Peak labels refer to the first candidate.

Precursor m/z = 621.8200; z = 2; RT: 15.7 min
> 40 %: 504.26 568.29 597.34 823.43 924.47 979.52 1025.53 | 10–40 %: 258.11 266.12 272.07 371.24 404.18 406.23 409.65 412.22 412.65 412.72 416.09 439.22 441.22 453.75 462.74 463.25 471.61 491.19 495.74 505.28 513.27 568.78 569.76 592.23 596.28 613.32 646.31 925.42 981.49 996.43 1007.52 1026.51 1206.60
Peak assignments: b3 (371.24) | b7++ (412.22) | b8++ (462.74) | b8++ M+1 (463.25) | b9-H2O++ (504.26) | b9++ (513.27) | b10-H2O++ (568.29) | b10-NH3++ (568.78) | b5 (597.34) | prec-NH3++ (613.32) | y6 (646.31) | b7 (823.43) | b8 (924.47) | b9-H2O (1007.52) | b9 (1025.53)
Best match: LTRPEPETTQA, very high, 98%
Molecular formula: C52H87N15O20 | Calculated mass: 1241.6252 Da | Share of listed intensity explained: 60% | Protein match: TonB-dependent receptor (CCNA_00210, A0A0H3C4Q2)

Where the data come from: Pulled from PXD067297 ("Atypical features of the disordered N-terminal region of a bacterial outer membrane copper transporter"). Organism of origin: Caulobacter vibrioides NA1000. Recorded for this sample: strain: NA1000; medium: PYE. Protease used: trypsin. Mass spectrometer used: timsTOF Pro.